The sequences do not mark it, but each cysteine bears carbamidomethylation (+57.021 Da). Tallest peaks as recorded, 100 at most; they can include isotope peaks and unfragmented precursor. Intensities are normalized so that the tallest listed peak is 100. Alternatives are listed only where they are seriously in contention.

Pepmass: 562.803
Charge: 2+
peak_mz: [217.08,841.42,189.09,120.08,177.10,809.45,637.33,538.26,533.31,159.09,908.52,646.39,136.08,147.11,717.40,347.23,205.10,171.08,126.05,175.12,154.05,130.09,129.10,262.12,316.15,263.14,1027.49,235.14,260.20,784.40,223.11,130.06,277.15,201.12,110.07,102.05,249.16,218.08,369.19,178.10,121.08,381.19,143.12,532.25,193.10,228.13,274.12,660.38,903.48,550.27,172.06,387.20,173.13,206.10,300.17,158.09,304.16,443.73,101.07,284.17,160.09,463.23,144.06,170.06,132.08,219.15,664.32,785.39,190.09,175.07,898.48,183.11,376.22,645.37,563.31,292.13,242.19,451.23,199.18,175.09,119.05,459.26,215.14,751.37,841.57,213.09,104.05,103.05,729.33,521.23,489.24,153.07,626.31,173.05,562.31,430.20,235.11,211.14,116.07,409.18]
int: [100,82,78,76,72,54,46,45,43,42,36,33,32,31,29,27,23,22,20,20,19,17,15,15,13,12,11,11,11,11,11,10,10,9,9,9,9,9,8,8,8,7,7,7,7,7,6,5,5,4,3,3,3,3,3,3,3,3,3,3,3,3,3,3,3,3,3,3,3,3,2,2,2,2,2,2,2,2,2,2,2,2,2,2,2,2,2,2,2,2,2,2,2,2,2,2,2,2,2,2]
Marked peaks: y1 (147.11), y2 (260.20), y3 (347.23), y4 (533.31), y5 (646.39), y6 (809.45), y7 (908.52), b2 (217.08), b3 (316.15), y1-H2O (129.10), y1-NH3 (130.09), y2-H2O (242.19), a2 (189.09), int(SL-CO) (173.13), int(SL-H2O) (183.11), int(SL) (201.12), int(VY-CO) (235.14), int(YI-CO) (249.16), int(VY) (263.14), int(WS) (274.12), int(YI) (277.15), int(IW) (300.17), int(IWS-H2O) (369.19), int(VYI) (376.22), int(IWS) (387.20), int(YIW) (463.23), imm(E) (102.05), imm(Y) (136.08), imm(W) (159.09), imm(W) iso1 (160.09), a2 iso1 (190.09), b2 iso1 (218.08)
Candidate peptides:
  SEVYIWSLK 99%
Modifications: none
Elemental formula: C54H81N11O15
Monoisotopic mass: 1123.5914 Da
Explained intensity: 48%
Cleavages seen: 7 of 8
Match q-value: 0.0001
Protein match: DENN domain-containing protein 3 (DENND3, A2RUS2)
Location: 1098-1106
Species: Homo sapiens
Neutral mass: 1123.591 Da
Order taken from the database: S1-E2

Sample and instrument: The specimen is from Homo sapiens. Affinity-based chemoproteomics was used to find protein targets of the G9a/GLP inhibitor UNC0638 and its inactive control UNC0737. A biotinylated UNC0638 analogue on streptavidin beads enriched binders from MCF7 or PBMC lysates pre-incubated with DMSO, UNC0638 or UNC0737 as competitors. Sample details: strain: peripheral blood mononuclear cells; material: whole cell lysate; extract: affinity pull-down on immobilised UNC0965 (biotinylated UNC0638). Digestion enzyme: trypsin. What were the spectra measured on? Q Exactive. Charge deconvolution was applied to those fragments whose charge was readable.